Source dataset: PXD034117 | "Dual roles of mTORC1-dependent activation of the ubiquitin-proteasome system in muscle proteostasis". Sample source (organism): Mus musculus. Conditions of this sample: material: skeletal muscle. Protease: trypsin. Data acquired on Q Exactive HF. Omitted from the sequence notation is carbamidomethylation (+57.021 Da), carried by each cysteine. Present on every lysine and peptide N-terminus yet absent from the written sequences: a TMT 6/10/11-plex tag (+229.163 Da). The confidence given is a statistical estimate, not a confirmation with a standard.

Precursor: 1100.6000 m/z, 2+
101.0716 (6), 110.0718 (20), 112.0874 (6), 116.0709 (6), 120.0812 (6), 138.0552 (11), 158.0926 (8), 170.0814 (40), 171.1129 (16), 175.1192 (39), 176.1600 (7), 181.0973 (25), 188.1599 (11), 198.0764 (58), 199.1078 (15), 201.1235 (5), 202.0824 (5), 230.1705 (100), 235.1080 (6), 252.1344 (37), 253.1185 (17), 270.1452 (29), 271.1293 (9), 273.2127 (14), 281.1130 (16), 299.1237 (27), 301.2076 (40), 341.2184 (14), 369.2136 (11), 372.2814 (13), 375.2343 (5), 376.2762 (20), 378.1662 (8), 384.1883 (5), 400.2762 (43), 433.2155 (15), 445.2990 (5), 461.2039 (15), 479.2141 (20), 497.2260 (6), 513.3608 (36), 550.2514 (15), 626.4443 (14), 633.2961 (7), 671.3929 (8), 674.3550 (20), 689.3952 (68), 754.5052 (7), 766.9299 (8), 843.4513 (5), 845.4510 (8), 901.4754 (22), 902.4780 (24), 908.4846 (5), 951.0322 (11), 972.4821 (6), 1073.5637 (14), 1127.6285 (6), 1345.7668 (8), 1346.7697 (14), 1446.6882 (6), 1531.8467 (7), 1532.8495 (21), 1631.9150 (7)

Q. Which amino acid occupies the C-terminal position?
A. Arginine (R).

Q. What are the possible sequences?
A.
1) AVLLQGSNDVELVAEGNSR - firm, 99%

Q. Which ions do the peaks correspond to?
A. [(101.0716, "immonium Q"), (112.0874, "immonium R-17"), (158.0926, "y1-17"), (175.1192, "y1"), (230.1705, "intact tag"), (273.2127, "a1"), (301.2076, "b1"), (372.2814, "a2"), (400.2762, "b2"), (433.2155, "y4"), (513.3608, "b3"), (626.4443, "b4"), (633.2961, "y6"), (754.5052, "b5"), (845.4510, "y8"), (1073.5637, "y10"), (1127.6285, "b9"), (1446.6882, "y14")]

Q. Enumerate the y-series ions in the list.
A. y1, y4, y6, y8, y10 and y14.